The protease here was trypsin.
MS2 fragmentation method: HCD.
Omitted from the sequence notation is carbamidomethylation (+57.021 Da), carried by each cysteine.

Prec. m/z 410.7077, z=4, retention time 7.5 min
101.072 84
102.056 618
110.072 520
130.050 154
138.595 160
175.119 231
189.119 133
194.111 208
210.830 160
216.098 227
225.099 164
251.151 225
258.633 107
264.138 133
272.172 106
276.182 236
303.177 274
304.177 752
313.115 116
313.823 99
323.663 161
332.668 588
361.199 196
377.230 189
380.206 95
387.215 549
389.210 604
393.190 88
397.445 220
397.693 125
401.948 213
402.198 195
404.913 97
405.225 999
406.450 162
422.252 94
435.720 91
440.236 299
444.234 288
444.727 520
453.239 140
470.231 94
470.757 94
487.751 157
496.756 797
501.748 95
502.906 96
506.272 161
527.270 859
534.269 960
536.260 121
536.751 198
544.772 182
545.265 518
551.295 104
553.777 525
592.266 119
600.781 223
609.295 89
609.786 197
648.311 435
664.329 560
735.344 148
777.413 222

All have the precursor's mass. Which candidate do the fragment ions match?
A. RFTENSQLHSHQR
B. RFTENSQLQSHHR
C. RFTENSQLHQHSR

Answer: A, RFTENSQLHSHQR.

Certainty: firm
Interpreted peaks: y1 +R = 175.119, y2 +Q = 303.177, y3 +H = 440.236, y4 +S = 527.270, y4++ = 264.138, y5 +H = 664.329, y5++ = 332.668, y6 +L = 777.413, y6++ = 389.210, y7++ +Q = 453.239, y8++ +S = 496.756, y9++ +N = 553.777, b2 +RF = 304.177, b3 +T = 405.225, b4 +E = 534.269, b5 +N = 648.311, b6 +S = 735.344, y5-H2O++ = 323.663, y6-H2O++ = 380.206, y7-H2O++ = 444.234, y7-NH3++ = 444.727, y8-H2O++ = 487.751, y9-H2O++ = 544.772, y9-NH3++ = 545.265, y10-H2O++ = 609.295, y10-NH3++ = 609.786, b3-H2O = 387.215, b3-H2O++ = 194.111, b4-H2O++ = 258.633, a2 = 276.182, a3 = 377.230, a4 = 506.272, prec-NH3++++ = 406.450, int(SQ) = 216.098, int(HS) = 225.099, int(LH) = 251.151, imm(Q) = 101.072, imm(E) = 102.056, imm(H) = 110.072